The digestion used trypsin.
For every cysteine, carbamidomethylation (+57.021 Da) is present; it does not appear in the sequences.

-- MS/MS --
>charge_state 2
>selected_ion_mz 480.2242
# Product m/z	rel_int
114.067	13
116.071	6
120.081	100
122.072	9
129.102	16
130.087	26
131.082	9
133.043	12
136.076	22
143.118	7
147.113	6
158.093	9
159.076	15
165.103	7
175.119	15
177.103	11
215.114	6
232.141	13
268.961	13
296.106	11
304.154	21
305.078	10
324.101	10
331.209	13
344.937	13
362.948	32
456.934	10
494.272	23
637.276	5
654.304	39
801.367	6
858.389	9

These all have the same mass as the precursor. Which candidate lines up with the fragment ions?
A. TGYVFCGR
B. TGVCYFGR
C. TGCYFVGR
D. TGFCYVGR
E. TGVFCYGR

Option D. The b and y ions that match come to 5 for A, 5 for B, 6 for C, 8 for D and 5 for E.

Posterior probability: 99%
Matched peaks: 120.08 imm(F); 654.30 y5; 494.27 y4; 136.08 imm(Y); 175.12 y1; 159.08 b2; 232.14 y2; 331.21 y3; 133.04 imm(C(cam)); 296.11 CY-CO internal; 324.10 CY internal; 858.39 y7; 158.09 y1-NH3; 131.08 a2; 801.37 y6; 215.11 y2-NH3; 637.28 y5-NH3